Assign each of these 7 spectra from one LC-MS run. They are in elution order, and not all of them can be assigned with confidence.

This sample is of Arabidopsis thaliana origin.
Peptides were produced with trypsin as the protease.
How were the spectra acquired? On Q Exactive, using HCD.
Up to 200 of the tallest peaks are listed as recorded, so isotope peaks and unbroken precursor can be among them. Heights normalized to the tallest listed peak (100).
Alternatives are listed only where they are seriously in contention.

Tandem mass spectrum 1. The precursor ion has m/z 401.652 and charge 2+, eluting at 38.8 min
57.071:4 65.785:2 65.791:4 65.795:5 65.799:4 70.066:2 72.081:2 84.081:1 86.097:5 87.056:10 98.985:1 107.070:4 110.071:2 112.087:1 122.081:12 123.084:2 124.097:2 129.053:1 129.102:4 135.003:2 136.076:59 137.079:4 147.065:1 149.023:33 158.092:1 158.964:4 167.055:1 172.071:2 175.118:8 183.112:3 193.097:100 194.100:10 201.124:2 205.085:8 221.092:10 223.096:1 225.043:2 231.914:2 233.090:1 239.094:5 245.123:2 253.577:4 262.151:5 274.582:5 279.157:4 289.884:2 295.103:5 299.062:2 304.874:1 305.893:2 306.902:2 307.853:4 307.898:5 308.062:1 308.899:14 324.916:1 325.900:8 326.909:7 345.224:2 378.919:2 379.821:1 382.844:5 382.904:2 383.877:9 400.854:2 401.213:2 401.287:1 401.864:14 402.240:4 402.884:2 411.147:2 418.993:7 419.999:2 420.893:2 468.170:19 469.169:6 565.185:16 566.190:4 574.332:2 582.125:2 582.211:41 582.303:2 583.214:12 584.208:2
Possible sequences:
1. GYNGC[+45.9877]SR: 90%
Ion assignments:
m/z 87.06: imm N
m/z 112.09: imm R-NH3
m/z 136.08: imm Y
m/z 137.08: imm Y iso1
m/z 158.09: y1-NH3
m/z 172.07: int. NG
m/z 175.12: y1
m/z 193.10: a2
m/z 194.10: a2 iso1
m/z 221.09: b2
m/z 245.12: y2-NH3
m/z 262.15: y2
m/z 411.15: y3
m/z 468.17: y4
m/z 469.17: y4 iso1
m/z 565.19: y5-NH3
m/z 566.19: y5-NH3 iso1
m/z 582.21: y5
m/z 583.21: y5 iso1

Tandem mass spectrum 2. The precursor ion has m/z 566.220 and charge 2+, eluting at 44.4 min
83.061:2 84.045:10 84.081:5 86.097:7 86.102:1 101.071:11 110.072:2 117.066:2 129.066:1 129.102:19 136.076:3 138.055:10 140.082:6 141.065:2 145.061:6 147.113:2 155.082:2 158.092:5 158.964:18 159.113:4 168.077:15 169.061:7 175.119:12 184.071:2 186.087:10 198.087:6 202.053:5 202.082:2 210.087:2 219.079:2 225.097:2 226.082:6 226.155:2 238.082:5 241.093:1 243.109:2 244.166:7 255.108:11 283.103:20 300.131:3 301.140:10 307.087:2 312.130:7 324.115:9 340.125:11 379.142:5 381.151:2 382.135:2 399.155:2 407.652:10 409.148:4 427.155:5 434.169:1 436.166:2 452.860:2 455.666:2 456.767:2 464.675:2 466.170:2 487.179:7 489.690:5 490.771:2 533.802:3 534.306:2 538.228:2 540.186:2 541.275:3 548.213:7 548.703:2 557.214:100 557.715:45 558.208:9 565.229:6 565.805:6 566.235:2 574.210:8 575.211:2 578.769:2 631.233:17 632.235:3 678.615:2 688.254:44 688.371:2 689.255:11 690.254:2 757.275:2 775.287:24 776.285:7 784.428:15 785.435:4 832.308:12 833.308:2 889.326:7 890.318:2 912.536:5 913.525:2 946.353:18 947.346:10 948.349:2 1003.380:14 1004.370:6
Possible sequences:
1. QGGGGSGGSYC[+45.9877]R: 90%
Ion assignments:
m/z 84.05: imm Q-NH3
m/z 101.07: a1
m/z 117.07: int. GS-CO
m/z 136.08: imm Y
m/z 145.06: int. GS
m/z 158.09: a2
m/z 168.08: b2-H2O
m/z 169.06: b2-NH3
m/z 175.12: y1
m/z 184.07: int. GGS-H2O
m/z 186.09: b2
m/z 202.08: int. GGS
m/z 225.10: b3-H2O
m/z 226.08: b3-NH3
m/z 243.11: b3
m/z 283.10: b4-NH3
m/z 300.13: b4
m/z 307.09: y2-NH3
m/z 324.12: y2
m/z 340.13: b5-NH3
m/z 379.14: y7-H2O^2+
m/z 407.65: y8-H2O^2+
m/z 427.16: b6-NH3
m/z 436.17: y9-H2O^2+
m/z 464.68: y10-H2O^2+
m/z 487.18: y3
m/z 557.21: parent-H2O^2+
m/z 557.72: parent-H2O^2+ iso1
m/z 574.21: y4
m/z 575.21: y4 iso1
m/z 631.23: y5
m/z 632.24: y5 iso1
m/z 688.25: y6
m/z 689.26: y6 iso1
m/z 690.25: y6 iso2
m/z 757.28: y7-H2O
m/z 775.29: y7
m/z 776.29: y7 iso1
m/z 832.31: y8
m/z 833.31: y8 iso1
m/z 889.33: y9
m/z 946.35: y10
m/z 1003.38: y11

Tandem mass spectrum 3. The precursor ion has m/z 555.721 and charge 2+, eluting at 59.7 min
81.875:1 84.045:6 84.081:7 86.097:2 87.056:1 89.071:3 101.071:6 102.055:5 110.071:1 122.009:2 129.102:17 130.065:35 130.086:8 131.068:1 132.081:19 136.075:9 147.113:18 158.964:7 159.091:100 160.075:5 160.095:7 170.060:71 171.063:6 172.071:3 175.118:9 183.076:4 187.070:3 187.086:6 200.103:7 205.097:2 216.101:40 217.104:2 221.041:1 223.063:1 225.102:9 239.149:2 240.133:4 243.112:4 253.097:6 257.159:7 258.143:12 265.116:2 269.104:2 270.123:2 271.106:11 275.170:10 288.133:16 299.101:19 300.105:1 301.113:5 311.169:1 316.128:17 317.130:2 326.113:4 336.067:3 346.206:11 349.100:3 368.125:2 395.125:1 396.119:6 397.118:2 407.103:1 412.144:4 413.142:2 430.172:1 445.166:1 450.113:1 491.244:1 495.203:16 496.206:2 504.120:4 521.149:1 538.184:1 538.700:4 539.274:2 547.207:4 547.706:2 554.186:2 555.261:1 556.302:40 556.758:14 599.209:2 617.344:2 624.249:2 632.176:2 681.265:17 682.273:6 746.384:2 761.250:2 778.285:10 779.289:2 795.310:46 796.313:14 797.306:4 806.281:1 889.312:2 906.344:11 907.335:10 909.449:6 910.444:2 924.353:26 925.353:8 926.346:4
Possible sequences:
1. WENGEC[+45.9877]AQK: 90%
From protein: Beta-lactoglobulin (LGB, P02754)
Location: 77-85
Taxon: Bos taurus
Ion assignments:
m/z 84.05: imm E-H2O
m/z 84.08: imm K-NH3
m/z 87.06: imm N
m/z 101.07: imm Q
m/z 102.06: imm E
m/z 129.10: y1-H2O
m/z 130.09: y1-NH3
m/z 147.11: y1
m/z 159.09: imm W
m/z 160.10: imm W iso1
m/z 172.07: int. NG
m/z 187.07: int. GE
m/z 200.10: int. AQ
m/z 221.04: int. C[+45.9877]A
m/z 257.16: y2-H2O
m/z 258.14: y2-NH3
m/z 275.17: y2
m/z 288.13: a2
m/z 301.11: int. ENG
m/z 316.13: b2
m/z 317.13: b2 iso1
m/z 336.07: int. GEC[+45.9877]
m/z 346.21: y3
m/z 349.10: int. C[+45.9877]AQ
m/z 407.10: int. GEC[+45.9877]A
m/z 430.17: b3
m/z 450.11: int. NGEC[+45.9877]
m/z 495.20: y4
m/z 496.21: y4 iso1
m/z 547.21: parent-NH3^2+
m/z 547.71: parent-NH3^2+ iso1
m/z 599.21: b5-NH3
m/z 624.25: y5
m/z 681.27: y6
m/z 682.27: y6 iso1
m/z 778.29: y7-NH3
m/z 779.29: y7-NH3 iso1
m/z 795.31: y7
m/z 796.31: y7 iso1
m/z 906.34: y8-H2O
m/z 907.34: y8-NH3
m/z 924.35: y8
m/z 925.35: y8 iso1

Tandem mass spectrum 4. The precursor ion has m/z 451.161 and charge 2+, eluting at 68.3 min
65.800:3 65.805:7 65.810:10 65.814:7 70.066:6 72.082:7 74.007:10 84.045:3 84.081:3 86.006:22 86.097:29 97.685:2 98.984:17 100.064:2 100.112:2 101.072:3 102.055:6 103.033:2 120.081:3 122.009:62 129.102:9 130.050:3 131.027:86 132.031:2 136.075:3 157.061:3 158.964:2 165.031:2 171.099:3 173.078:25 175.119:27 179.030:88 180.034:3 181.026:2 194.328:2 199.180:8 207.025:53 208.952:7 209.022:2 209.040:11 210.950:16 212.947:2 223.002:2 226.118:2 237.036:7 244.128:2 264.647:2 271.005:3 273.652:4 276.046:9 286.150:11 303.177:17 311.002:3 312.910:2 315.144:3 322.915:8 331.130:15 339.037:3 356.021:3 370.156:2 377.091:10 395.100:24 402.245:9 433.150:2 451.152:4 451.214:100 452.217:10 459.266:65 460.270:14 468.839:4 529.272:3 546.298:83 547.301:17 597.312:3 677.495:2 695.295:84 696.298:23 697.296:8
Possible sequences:
1. GC[+45.9877]C[+45.9877]SGVQR: 90%
From protein: Non-specific lipid-transfer protein 5 (LTP5, Q9XFS7)
Location: 52-59
Taxon: Arabidopsis thaliana
Ion assignments:
m/z 72.08: imm V
m/z 84.05: imm Q-NH3
m/z 101.07: imm Q
m/z 175.12: y1
m/z 179.03: a2
m/z 180.03: a2 iso1
m/z 207.03: b2
m/z 209.04: int. C[+45.9877]S-CO
m/z 226.12: int. SGV-H2O
m/z 237.04: int. C[+45.9877]S
m/z 244.13: int. SGV
m/z 264.65: y5-H2O^2+
m/z 273.65: y5^2+
m/z 286.15: y2-NH3
m/z 303.18: y2
m/z 356.02: b3
m/z 402.25: y3
m/z 459.27: y4
m/z 460.27: y4 iso1
m/z 529.27: y5-NH3
m/z 546.30: y5
m/z 547.30: y5 iso1
m/z 695.30: y6
m/z 696.30: y6 iso1
m/z 697.30: y6 iso2

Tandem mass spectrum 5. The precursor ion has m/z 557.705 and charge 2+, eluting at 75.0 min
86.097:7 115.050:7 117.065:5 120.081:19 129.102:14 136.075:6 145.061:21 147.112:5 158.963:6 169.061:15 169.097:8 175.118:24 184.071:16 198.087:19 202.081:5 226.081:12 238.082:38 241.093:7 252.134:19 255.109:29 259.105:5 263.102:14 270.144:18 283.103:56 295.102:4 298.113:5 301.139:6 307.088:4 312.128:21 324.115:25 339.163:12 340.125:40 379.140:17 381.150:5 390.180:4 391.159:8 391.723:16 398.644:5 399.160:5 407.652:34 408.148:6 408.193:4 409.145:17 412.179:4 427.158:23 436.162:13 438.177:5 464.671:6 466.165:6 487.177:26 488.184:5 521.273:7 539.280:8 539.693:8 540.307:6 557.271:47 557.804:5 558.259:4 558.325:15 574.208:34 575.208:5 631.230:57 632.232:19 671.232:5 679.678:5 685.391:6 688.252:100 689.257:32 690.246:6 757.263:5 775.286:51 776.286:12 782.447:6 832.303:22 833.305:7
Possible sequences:
1. [-17.0265]-QGGGGSGGSYC[+45.9877]R: 90%
Ion assignments:
m/z 115.05: int. GG
m/z 117.07: int. GS-CO
m/z 136.08: imm Y
m/z 145.06: int. GS
m/z 169.06: b2
m/z 175.12: y1
m/z 184.07: int. GGS-H2O
m/z 198.09: a3
m/z 202.08: int. GGS
m/z 226.08: b3
m/z 255.11: a4
m/z 259.11: int. GGGS
m/z 283.10: b4
m/z 307.09: y2-NH3
m/z 312.13: a5
m/z 324.12: y2
m/z 340.13: b5
m/z 379.14: y7-H2O^2+
m/z 399.16: a6
m/z 407.65: y8-H2O^2+
m/z 408.15: y8-NH3^2+
m/z 409.15: b6-H2O
m/z 427.16: b6
m/z 436.16: y9-H2O^2+
m/z 464.67: y10-H2O^2+
m/z 466.17: b7-H2O
m/z 487.18: y3
m/z 488.18: y3 iso1
m/z 574.21: y4
m/z 575.21: y4 iso1
m/z 631.23: y5
m/z 632.23: y5 iso1
m/z 671.23: y6-NH3
m/z 688.25: y6
m/z 689.26: y6 iso1
m/z 757.26: y7-H2O
m/z 775.29: y7
m/z 776.29: y7 iso1
m/z 832.30: y8
m/z 833.31: y8 iso1

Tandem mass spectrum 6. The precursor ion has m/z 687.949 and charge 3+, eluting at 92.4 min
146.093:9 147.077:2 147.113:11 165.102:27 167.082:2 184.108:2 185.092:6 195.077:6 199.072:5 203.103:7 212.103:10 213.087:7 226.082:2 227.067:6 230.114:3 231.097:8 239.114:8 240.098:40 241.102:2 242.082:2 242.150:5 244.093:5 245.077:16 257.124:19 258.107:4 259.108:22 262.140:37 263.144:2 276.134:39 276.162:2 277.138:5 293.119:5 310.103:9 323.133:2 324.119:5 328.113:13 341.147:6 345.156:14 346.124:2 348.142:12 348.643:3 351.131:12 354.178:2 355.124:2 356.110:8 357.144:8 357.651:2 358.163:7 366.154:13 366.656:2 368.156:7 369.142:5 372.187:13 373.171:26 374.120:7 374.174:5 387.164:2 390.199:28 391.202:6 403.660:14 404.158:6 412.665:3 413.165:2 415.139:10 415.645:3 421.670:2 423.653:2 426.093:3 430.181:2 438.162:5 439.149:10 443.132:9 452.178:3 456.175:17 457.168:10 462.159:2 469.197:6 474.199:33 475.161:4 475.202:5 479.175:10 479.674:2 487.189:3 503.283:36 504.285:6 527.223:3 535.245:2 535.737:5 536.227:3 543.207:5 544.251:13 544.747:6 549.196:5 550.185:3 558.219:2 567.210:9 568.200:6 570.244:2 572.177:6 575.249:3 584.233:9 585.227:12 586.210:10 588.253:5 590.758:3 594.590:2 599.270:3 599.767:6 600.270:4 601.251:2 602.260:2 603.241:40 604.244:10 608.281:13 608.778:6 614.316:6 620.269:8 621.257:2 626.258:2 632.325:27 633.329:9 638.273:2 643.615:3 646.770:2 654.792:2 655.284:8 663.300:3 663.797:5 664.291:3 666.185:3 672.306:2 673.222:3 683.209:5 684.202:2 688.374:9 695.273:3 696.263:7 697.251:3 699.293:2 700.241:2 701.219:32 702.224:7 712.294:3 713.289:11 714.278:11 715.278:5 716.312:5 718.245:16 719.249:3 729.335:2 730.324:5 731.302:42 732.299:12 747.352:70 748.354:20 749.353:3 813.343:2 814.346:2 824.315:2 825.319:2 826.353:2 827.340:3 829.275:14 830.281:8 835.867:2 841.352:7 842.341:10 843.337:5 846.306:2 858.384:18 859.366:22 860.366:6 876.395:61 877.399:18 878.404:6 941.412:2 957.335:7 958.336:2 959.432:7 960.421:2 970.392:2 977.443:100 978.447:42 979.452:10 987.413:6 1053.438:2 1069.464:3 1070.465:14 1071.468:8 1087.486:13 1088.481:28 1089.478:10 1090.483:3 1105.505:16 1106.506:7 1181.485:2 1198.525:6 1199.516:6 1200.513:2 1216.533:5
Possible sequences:
1. FQS[Phospho]EEQQQTEDELQDK: 99%
Cleavages seen: 14 of 15
From protein: Beta-casein (CSN2, P02666)
Location: 48-63
Taxon: Bos taurus
Ion assignments:
m/z 147.11: y1
m/z 203.10: int. TE-CO
m/z 212.10: int. QT-H2O
m/z 213.09: int. TE-H2O
m/z 227.07: int. ED-H2O
m/z 230.11: int. QT
m/z 231.10: int. TE
m/z 240.10: int. EQ-H2O
m/z 241.10: int. EQ-H2O iso1
m/z 242.15: int. LQ
m/z 244.09: int. QD
m/z 245.08: int. ED
m/z 257.12: int. QQ
m/z 258.11: int. EQ
m/z 259.11: b2-NH3
m/z 262.14: y2
m/z 263.14: y2 iso1
m/z 276.13: b2
m/z 277.14: b2 iso1
m/z 328.11: int. TED-H2O
m/z 345.16: b3-H3PO4
m/z 346.12: int. TED
m/z 356.11: int. EDE-H2O
m/z 358.16: int. DEL
m/z 372.19: y3-H2O
m/z 373.17: y3-NH3
m/z 374.12: int. EDE
m/z 374.17: y3-NH3 iso1
m/z 390.20: y3
m/z 391.20: y3 iso1
m/z 415.14: a3
m/z 426.09: int. S[Phospho]EE
m/z 443.13: b3
m/z 474.20: b4-H3PO4
m/z 475.20: b4-H3PO4 iso1
m/z 503.28: y4
m/z 504.29: y4 iso1
m/z 544.25: y9-H2O^2+
m/z 572.18: b4
m/z 603.24: b5-H3PO4
m/z 604.24: b5-H3PO4 iso1
m/z 608.28: y10-H2O^2+
m/z 608.78: y10-H2O^2+ iso1
m/z 614.32: y5-H2O
m/z 632.33: y5
m/z 633.33: y5 iso1
m/z 655.28: parent-H3PO4^3+
m/z 672.31: y11-H2O^2+
m/z 673.22: a5
m/z 683.21: b5-H2O
m/z 701.22: b5
m/z 702.22: b5 iso1
m/z 729.34: y6-H2O
m/z 730.32: y6-NH3
m/z 731.30: b6-H3PO4
m/z 732.30: b6-H3PO4 iso1
m/z 747.35: y6
m/z 748.35: y6 iso1
m/z 749.35: y6 iso2
m/z 829.28: b6
m/z 830.28: b6 iso1
m/z 858.38: y7-H2O
m/z 859.37: b7-H3PO4
m/z 860.37: b7-H3PO4 iso1
m/z 876.40: y7
m/z 877.40: y7 iso1
m/z 878.40: y7 iso2
m/z 957.34: b7
m/z 958.34: b7 iso1
m/z 959.43: y8-H2O
m/z 960.42: y8-NH3
m/z 977.44: y8
m/z 978.45: y8 iso1
m/z 979.45: y8 iso2
m/z 987.41: b8-H3PO4
m/z 1087.49: y9-H2O
m/z 1105.51: y9
m/z 1106.51: y9 iso1
m/z 1216.53: y10-NH3

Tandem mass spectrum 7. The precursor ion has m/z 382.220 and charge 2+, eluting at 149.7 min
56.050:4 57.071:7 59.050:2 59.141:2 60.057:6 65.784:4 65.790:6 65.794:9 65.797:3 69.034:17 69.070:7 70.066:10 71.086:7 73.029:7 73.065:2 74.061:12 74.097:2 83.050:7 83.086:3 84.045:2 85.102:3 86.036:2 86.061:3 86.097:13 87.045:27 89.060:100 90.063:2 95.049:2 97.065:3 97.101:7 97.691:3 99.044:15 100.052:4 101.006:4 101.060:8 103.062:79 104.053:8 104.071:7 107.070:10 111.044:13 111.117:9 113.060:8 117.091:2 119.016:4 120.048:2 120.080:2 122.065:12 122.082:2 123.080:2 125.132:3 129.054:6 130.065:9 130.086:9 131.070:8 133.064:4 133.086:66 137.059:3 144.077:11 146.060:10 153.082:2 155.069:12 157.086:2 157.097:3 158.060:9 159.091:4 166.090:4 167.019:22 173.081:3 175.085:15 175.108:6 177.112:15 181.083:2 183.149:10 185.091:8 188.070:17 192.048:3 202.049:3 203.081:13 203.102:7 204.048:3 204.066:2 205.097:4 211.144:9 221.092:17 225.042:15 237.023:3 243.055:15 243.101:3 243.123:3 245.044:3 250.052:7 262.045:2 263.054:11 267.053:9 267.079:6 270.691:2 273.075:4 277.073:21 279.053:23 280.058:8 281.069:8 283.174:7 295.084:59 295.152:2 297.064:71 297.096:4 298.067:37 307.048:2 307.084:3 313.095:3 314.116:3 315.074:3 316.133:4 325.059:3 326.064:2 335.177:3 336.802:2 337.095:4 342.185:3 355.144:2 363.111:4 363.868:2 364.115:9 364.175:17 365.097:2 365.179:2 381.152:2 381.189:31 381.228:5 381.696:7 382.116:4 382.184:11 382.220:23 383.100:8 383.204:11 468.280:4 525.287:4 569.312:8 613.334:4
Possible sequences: no confident match